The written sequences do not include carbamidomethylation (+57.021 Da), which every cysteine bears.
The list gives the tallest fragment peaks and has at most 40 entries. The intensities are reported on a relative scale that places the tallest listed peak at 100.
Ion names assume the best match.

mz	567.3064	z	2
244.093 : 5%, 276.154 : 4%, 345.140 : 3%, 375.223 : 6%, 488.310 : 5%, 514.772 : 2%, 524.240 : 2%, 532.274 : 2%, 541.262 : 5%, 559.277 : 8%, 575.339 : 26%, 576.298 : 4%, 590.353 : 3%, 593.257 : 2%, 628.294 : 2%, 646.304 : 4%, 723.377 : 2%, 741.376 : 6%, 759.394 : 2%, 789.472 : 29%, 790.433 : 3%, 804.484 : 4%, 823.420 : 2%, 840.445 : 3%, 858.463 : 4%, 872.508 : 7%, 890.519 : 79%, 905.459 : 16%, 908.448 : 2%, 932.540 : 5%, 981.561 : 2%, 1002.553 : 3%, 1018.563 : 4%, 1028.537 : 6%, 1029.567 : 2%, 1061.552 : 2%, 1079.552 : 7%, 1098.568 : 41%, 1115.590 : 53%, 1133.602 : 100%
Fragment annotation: 1133.602 is prec+, 890.519 is y7+, 789.472 is y6+, 575.339 is y5+, 559.277 is b4+, 872.508 is y7-H2O+, 375.223 is y3+, 741.376 is b6-H2O+, 541.262 is b4-H2O+, 244.093 is b2+, 488.310 is y4+, 646.304 is b5+, 276.154 is y2+, 858.463 is b7+, 840.445 is b7-H2O+, 345.140 is b3+, 628.294 is b5-H2O+, 759.394 is b6+
Likeliest peptide: DQTK(hib)SIVEK (fairly high)
Mods: hydroxyisobutyrylation on K4 | Formula: C48H84N12O19 | Mass error: +0.6 ppm | Matched intensity: 64% | Protein: Reticulon-3 (Rtn3, Q9ES97) | Position in protein: 942-950 | Protein's organism: Mus musculus

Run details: The biological source of the sample is Mus musculus. The sample: material: kidney. The enzyme used for digestion was trypsin. Mass spectrometer used: timsTOF Pro. Charge deconvolution was applied to those fragments whose charge was readable.